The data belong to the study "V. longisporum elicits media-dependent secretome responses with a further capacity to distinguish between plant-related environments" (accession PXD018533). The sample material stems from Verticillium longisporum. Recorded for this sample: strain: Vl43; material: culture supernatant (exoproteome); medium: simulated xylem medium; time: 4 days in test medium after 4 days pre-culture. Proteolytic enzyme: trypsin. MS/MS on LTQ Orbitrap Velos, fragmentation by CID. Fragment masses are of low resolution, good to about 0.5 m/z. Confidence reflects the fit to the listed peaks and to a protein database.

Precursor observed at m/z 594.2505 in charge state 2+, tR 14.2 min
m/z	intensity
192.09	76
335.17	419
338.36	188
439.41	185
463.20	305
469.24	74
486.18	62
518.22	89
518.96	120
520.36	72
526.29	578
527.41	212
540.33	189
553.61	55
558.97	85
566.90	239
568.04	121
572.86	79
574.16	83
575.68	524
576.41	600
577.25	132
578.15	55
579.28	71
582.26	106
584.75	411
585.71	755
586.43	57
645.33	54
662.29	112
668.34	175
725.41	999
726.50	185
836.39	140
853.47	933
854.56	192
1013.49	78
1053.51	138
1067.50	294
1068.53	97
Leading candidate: C(+71.04)C(+57.02)QGAASTYR
Confidence: 90%
Competing matches: nothing close
Modified residues: propionamide on C1 and carbamidomethylation on C2; Calculated monoisotopic mass: 1186.4859 Da; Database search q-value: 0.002; Neutral mass: 1186.486 Da; Order taken from the database: C1-C2, Y9-R10
Ions assigned: 338.36: y2 | 439.41: y3 | 526.29: y4 | 668.34: y6 | 725.41: y7 | 853.47: y8 | 335.17: b2 | 463.20: b3 | 520.36: b4 | 662.29: b6 | 579.28: y5-H2O | 836.39: y8-NH3 | 574.16: b5-NH3 | 645.33: b6-NH3 | 585.71: p-H2O++ | 527.41: y4 isotope | 726.50: y7 isotope | 854.56: y8 isotope